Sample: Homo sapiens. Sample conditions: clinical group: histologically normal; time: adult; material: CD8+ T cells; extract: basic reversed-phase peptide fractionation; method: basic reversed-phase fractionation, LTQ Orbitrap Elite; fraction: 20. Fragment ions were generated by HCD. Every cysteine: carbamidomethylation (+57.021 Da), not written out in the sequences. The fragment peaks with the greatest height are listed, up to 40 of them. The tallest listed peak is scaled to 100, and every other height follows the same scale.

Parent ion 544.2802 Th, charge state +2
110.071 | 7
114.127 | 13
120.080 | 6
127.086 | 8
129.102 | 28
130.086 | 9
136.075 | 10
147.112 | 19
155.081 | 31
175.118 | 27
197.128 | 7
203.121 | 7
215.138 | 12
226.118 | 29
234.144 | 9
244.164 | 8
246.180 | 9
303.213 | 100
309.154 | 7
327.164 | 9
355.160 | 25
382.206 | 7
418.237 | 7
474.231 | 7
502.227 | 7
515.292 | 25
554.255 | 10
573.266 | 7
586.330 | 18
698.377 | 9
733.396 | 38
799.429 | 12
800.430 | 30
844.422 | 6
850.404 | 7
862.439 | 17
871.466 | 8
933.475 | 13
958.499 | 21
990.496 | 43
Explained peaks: 175.12 [y1 +R]; 303.21 [y2 +K]; 418.24 [y3 +N[+0.9840]]; 515.29 [y4 +P]; 586.33 [y5 +A]; 733.40 [y6 +F]; 862.44 [y7 +E]; 933.48 [y8 +A]; 990.50 [y9 +G]; 155.08 [b2 +PG]; 226.12 [b3 +A]; 355.16 [b4 +E]; 502.23 [b5 +F]; 573.27 [b6 +A]; 844.42 [y7-H2O]; 127.09 [a2]; 327.16 [a4]; 474.23 [a5]; 120.08 [immonium F]
Peptide candidates:
- PGAEFAPN[+0.9840]KR | confident, 99%
Error: +0.0 ppm | Share of listed intensity explained: 63% | Bonds covered: 9 of 9 | Precursor neutral mass: 1086.546 Da | Order not shown by the fragments: none